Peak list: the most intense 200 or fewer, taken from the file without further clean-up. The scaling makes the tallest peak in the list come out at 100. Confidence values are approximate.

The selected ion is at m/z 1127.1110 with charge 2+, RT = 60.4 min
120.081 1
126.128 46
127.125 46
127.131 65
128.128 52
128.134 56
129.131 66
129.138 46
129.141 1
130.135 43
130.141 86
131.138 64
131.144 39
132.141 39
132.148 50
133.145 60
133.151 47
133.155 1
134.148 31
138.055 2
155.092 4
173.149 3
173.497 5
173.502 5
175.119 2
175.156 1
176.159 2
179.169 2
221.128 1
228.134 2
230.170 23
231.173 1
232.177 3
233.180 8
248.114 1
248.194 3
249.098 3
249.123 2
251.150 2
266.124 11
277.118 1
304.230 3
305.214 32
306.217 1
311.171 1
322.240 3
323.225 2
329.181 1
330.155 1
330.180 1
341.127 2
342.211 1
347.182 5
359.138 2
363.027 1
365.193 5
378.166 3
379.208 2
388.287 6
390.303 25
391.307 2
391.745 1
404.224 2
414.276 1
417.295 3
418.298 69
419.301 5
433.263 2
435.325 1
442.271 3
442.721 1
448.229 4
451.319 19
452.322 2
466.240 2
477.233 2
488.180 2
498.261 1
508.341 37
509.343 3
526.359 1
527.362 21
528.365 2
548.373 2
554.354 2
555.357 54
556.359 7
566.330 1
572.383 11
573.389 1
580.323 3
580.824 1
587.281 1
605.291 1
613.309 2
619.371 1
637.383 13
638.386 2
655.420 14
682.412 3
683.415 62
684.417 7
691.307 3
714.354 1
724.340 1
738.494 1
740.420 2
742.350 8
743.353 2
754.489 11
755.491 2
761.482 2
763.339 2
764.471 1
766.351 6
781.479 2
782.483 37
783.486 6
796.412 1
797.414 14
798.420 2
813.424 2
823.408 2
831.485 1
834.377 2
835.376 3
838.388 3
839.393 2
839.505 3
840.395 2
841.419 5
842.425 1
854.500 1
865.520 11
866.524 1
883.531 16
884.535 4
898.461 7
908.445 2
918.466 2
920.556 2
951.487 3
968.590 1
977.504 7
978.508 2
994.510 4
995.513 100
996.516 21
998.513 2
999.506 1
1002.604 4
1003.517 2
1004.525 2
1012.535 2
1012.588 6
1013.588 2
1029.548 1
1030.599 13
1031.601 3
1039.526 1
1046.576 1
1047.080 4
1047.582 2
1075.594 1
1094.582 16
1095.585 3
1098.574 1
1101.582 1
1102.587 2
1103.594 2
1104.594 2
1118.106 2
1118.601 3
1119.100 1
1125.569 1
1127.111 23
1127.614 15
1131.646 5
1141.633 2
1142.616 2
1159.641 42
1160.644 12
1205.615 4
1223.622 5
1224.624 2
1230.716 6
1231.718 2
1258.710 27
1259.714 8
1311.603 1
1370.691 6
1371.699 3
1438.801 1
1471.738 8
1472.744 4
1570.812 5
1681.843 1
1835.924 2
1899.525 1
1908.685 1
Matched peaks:
451.32,y1+ +K[+304.2071]
508.34,y2+ +G
637.38,y3+ +E
797.41,y4+ +C[+57.0215]
898.46,y5+ +T
995.51,y6+ +P
1094.58,y7+ +V
1223.62,y8+ +E
1370.69,y9+ +F
1471.74,y10+ +T
1570.81,y11+ +V
1835.92,y13+ +HQ
918.47,y13++
418.30,b1+ +[+304.2071]-L
555.36,b2+ +H
683.42,b3+ +Q
782.48,b4+ +V
883.53,b5+ +T
1030.60,b6+ +F
1159.64,b7+ +E
580.32,b7++
1258.71,b8+ +V
619.37,y3-H2O+
977.50,y6-H2O+
1205.62,y8-H2O+
1681.84,y12-NH3+
841.42,y12-NH3++
764.47,b4-H2O+
865.52,b5-H2O+
1012.59,b6-H2O+
1141.63,b7-H2O+
1142.62,b7-NH3+
1438.80,b10-H2O+
390.30,a1+
527.36,a2+
655.42,a3+
754.49,a4+
1002.60,a6+
1131.65,a7+
1230.72,a8+
1118.11,p-H2O++
1118.60,p-NH3++
1127.11,p++
221.13,TF-CO internal
228.13,QV internal
249.12,TF internal
266.12,HQ internal
277.12,FE internal
311.17,QVT-H2O internal
329.18,QVT internal
341.13,PTC[+57.0215]-H2O internal
359.14,PTC[+57.0215] internal
365.19,HQV internal
378.17,TFE internal
466.24,HQVT internal
477.23,VTFE internal
488.18,PTC[+57.0215]E internal
120.08,imm F
305.21,tag ion
126.13,tag reporter
127.13,tag reporter
127.13,tag reporter
128.13,tag reporter
128.13,tag reporter
129.13,tag reporter
129.14,tag reporter
129.14,tag reporter
130.14,tag reporter
130.14,tag reporter
131.14,tag reporter
131.14,tag reporter
132.14,tag reporter
132.15,tag reporter
133.15,tag reporter
133.15,tag reporter
133.16,tag reporter
134.15,tag reporter
306.22,tag ion M+1
391.31,a1+ M+1
419.30,b1+ M+1
452.32,y1+ M+1
509.34,y2+ M+1
528.37,a2+ M+1
556.36,b2+ M+1
580.82,b7++ M+1
638.39,y3+ M+1
684.42,b3+ M+1
755.49,a4+ M+1
783.49,b4+ M+1
798.42,y4+ M+1
866.52,b5-H2O+ M+1
884.54,b5+ M+1
978.51,y6-H2O+ M+1
996.52,y6+ M+1
1013.59,b6-H2O+ M+1
1031.60,b6+ M+1
1095.59,y7+ M+1
1119.10,p-NH3++ M+1
1127.61,p++ M+1
1160.64,b7+ M+1
1224.62,y8+ M+1
1231.72,a8+ M+1
1259.71,b8+ M+1
1371.70,y9+ M+1
1472.74,y10+ M+1
ID: [+304.2071]-LHQVTFEVPTC[+57.0215]EGK[+304.2071]
Probability: 0.99
Modified residues: a TMTpro tag on the N-terminus, carbamidomethylation on C11 and a TMTpro tag on K14; Molecular formula: C88[13C]14H163N21[15N]4O29S; Monoisotopic mass: 2252.2120 Da; Error: -2.0 ppm; Explained intensity: 88%; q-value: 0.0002

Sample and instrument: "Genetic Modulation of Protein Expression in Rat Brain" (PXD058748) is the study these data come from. Taxon: Rattus norvegicus. Conditions of this sample: material: whole brain. Protease: trypsin. The mass spectrometer used was Orbitrap Fusion, with HCD as the fragmentation method.